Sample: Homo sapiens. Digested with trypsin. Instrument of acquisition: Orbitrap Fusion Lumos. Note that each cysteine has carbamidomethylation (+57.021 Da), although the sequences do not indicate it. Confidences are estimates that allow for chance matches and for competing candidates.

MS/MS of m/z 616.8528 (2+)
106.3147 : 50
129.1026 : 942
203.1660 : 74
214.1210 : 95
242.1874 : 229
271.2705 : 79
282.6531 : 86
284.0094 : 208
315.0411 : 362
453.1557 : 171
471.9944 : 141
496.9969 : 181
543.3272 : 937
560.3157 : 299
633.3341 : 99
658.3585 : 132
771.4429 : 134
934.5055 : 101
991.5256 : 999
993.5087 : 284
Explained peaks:
543.3272: y(5)
658.3585: y(6) +D
771.4429: y(7) +L
934.5055: y(8) +Y
991.5256: y(9) +G
560.3157: y(10)^2 +K
242.1874: b(2) +LK
Suggested sequence: LKGYLDPAVTR (very high)
Modifications: none
Elemental formula: C56H93N15O16
Explained intensity: 51%
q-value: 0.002
Source protein: Formin-like protein 2 (FMNL2, Q96PY5)
Observed mass: 1231.691 Da